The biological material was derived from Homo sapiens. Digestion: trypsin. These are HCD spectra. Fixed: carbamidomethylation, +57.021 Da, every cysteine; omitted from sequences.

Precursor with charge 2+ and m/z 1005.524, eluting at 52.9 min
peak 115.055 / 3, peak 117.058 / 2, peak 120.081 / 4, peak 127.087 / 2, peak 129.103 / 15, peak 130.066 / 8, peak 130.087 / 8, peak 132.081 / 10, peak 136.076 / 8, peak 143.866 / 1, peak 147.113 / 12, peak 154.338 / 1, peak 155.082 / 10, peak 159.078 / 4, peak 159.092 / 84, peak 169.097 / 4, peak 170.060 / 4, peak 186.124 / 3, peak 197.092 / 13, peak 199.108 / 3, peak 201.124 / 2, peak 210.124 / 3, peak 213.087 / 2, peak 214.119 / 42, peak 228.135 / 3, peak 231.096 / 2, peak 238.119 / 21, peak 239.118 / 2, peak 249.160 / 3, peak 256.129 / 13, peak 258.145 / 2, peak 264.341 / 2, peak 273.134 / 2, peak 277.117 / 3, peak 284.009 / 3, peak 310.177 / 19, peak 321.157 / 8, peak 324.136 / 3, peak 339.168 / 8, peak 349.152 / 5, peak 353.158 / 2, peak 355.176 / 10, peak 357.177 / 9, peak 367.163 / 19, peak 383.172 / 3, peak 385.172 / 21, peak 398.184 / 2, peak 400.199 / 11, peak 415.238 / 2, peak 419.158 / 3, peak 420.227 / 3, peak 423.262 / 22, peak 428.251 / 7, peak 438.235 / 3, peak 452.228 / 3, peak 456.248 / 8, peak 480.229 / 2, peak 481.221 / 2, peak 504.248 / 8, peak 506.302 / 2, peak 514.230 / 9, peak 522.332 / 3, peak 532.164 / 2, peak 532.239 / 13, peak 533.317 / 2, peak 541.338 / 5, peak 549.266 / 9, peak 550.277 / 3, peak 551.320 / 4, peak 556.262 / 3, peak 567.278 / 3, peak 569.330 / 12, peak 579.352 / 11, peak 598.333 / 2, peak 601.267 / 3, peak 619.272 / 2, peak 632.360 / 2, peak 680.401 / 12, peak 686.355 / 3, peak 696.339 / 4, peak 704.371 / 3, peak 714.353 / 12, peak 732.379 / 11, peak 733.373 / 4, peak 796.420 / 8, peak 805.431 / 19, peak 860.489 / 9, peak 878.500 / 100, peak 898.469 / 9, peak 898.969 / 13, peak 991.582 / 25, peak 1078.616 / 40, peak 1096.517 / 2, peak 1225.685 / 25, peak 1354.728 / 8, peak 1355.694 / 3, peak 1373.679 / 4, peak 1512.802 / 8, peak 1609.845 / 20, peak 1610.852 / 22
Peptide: VNWPGTEFSLPTTGVLYK at M+1 (strong)
Molecular formula: C95H141N21O27 | Monoisotopic mass: 2008.0306 Da | Species: Homo sapiens | Observed mass: 2009.033 Da (M+1 peak) | Residues whose order the peaks leave open: V1-N2, G5-T6, P11-T12
Annotation:
147.11 → y1 +K
310.18 → y2 +Y
423.26 → y3 +L
522.33 → y4 +V
579.35 → y5 +G
680.40 → y6 +T
878.50 → y8 +PT
991.58 → y9 +L
1078.62 → y10 +S
1225.69 → y11 +F
1354.73 → y12 +E
1512.80 → y14 +GT
1609.85 → y15 +P
805.43 → y15²⁺
898.47 → y16²⁺ +W
214.12 → b2 +VN
400.20 → b3 +W
129.10 → y1-H2O
130.09 → y1-NH3
860.49 → y8-H2O
796.42 → y15-H2O²⁺
197.09 → b2-NH3
383.17 → b3-NH3
480.23 → b4-NH3
186.12 → a2
127.09 → PG-CO internal
155.08 → PG internal
159.08 → GT internal
199.11 → PT internal
201.12 → SL internal
213.09 → TE-H2O internal
231.10 → TE internal
238.12 → PGT-H2O internal
256.13 → PGT internal
258.15 → TGV internal
277.12 → EF internal
357.18 → PTTG internal
385.17 → PGTE internal
398.18 → NWP internal
456.25 → PTTGV internal
532.24 → PGTEF internal
569.33 → PTTGVL internal
619.27 → PGTEFS internal
120.08 → imm(F)
136.08 → imm(Y)
159.09 → imm(W)
898.97 → y16²⁺ iso1
1610.85 → y15 iso1